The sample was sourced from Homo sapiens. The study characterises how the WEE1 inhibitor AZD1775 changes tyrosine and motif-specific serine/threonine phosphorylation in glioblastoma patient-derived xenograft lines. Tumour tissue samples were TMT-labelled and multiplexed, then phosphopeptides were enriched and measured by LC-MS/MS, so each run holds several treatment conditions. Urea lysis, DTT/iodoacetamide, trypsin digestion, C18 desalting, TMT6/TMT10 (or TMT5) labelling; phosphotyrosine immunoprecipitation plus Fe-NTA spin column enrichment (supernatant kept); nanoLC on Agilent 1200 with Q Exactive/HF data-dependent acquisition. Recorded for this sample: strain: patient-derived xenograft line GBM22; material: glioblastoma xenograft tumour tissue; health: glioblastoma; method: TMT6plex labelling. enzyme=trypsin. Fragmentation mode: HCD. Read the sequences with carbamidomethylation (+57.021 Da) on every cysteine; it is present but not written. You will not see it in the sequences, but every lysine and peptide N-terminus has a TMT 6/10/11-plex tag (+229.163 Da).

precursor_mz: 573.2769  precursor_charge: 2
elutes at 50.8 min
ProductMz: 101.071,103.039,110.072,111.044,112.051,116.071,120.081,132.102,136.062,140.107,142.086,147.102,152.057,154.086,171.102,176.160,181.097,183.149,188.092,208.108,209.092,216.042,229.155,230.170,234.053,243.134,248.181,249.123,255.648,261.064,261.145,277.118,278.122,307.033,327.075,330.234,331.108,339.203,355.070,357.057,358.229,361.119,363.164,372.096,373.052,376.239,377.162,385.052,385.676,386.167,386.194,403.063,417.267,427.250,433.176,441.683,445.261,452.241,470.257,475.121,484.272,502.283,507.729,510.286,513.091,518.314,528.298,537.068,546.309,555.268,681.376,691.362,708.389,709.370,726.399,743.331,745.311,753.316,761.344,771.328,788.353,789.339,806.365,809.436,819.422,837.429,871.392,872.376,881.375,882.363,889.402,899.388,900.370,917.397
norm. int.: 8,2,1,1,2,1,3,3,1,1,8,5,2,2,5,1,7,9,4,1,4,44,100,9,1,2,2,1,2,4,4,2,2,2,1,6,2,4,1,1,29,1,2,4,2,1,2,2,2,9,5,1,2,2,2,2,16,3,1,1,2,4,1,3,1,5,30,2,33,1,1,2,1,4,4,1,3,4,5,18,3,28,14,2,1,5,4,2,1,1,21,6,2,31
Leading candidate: QSTYM[Oxidation]DR (fairly confident)
Mods: oxidation on M5; Error: +0.6 ppm; Matched intensity: 25%; Bond coverage: 4 of 6; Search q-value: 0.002; From protein: Phospholipase ABHD3 (ABHD3, Q8WU67); Protein's organism: Homo sapiens; Measured neutral mass: 1144.539 Da
Ion assignments: 101.071 immonium Q | 230.170 cleaved tag | 330.234 a1 | 358.229 b1 | 417.267 a2 | 427.250 b2-H2O | 445.261 b2 | 518.314 a3 | 528.298 b3-H2O | 546.309 b3 | 681.376 a4 | 691.362 b4-H2O | 709.370 b4